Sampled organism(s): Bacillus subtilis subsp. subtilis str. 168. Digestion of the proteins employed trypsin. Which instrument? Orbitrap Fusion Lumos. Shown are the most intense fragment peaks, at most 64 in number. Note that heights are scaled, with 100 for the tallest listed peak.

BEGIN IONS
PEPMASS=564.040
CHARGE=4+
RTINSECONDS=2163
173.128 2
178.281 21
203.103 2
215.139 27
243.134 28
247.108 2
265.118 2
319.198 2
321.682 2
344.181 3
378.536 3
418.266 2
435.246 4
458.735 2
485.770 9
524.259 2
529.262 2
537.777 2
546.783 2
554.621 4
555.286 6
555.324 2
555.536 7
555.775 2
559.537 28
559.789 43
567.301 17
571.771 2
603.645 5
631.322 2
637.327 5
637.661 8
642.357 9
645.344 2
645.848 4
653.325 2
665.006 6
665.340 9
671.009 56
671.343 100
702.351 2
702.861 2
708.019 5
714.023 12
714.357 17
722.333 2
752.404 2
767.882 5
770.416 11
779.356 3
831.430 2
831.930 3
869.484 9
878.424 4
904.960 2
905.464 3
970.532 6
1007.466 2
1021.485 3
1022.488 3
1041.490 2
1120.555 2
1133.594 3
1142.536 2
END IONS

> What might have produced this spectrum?
LETTFKEDGVYTVQSHVTAK
Probability: 0.99

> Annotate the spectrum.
[(203.10, "int(TT)"), (215.14, "a2+"), (243.13, "b2+"), (247.11, "int(YT-H2O)"), (265.12, "int(YT)"), (319.20, "y3+"), (321.68, "y6++"), (344.18, "b3+"), (378.54, "y10+++"), (418.27, "y4+"), (435.25, "y8++"), (485.77, "y9++"), (554.62, "y15+++"), (555.32, "y5+"), (559.54, "precursor-H2O++++"), (559.79, "precursor-NH3++++"), (567.30, "y10++"), (603.65, "y16+++"), (637.33, "y17+++"), (637.66, "y17+++ M+1"), (642.36, "y6+"), (645.34, "y12++"), (671.01, "y18+++"), (671.34, "y18+++ M+1"), (702.86, "y13++"), (714.02, "y19+++"), (714.36, "y19+++ M+1"), (752.40, "y7-H2O+"), (770.42, "y7+"), (831.43, "y15++"), (831.93, "y15++ M+1"), (869.48, "y8+"), (904.96, "y16++"), (905.46, "y16++ M+1"), (970.53, "y9+"), (1021.49, "b9+"), (1022.49, "b9+ M+1"), (1120.56, "b10+"), (1133.59, "y10+")]

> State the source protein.
Uncharacterized protein YtkA (ytkA, P40768), residues 96 to 115.

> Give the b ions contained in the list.
b2, b3, b9 and b10.